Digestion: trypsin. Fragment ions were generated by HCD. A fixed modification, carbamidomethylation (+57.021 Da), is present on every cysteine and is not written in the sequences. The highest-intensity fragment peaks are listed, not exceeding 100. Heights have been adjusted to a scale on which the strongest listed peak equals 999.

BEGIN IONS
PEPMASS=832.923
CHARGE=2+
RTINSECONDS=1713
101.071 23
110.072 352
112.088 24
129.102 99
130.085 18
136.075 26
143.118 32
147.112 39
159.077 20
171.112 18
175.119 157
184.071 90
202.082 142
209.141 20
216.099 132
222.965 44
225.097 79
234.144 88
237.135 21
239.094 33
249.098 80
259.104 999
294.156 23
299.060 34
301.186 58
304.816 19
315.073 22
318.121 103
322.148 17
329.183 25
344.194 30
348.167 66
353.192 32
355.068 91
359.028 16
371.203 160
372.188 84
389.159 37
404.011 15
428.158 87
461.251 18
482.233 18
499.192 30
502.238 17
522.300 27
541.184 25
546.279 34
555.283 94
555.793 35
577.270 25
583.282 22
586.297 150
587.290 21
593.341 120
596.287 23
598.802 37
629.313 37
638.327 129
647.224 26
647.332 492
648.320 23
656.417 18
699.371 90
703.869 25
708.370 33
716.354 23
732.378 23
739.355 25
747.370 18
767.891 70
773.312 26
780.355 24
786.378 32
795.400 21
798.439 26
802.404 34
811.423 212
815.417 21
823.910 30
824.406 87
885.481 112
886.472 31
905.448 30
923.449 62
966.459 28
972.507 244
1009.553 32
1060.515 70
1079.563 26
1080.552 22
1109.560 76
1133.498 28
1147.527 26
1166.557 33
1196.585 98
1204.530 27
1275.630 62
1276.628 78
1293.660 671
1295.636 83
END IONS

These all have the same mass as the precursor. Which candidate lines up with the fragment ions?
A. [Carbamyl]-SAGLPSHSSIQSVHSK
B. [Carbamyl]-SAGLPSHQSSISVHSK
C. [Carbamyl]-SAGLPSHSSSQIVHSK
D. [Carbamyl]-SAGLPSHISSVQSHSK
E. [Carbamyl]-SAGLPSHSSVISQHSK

Best fit: E
A count of matched b and y ions gives 20 for A, 17 for B, 20 for C, 19 for D and 25 for E.

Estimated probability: 0.99
Peak annotations:
  101.071 imm(Q)
  110.072 imm(H)
  129.102 y1-H2O
  130.085 y1-NH3
  143.118 internal-GL-CO
  147.112 y1
  171.112 internal-GL
  184.071 b2-H2O
  202.082 b2
  216.099 internal-SQ
  225.097 internal-SH
  234.144 y2
  259.104 b3
  322.148 internal-PSH
  329.183 internal-ISQ
  344.194 a4
  353.192 y3-H2O
  371.203 y3
  372.188 b4
  482.233 y4-NH3
  546.279 y10-H2O++
  555.283 y10++
  586.297 y5
  598.802 y11++
  638.327 y12-H2O++
  647.332 y12++
  699.371 y6
  703.869 y13++
  716.354 b14++
  732.378 y14++
  767.891 y15++
  780.355 b8
  798.439 y7
  823.910 precursor-H2O++
  824.406 precursor-NH3++
  885.481 y8
  966.459 b10
  972.507 y9
  1079.563 b11
  1109.560 y10
  1166.557 b12
  1196.585 y11
  1275.630 y12-H2O
  1276.628 b13-H2O
  1293.660 y12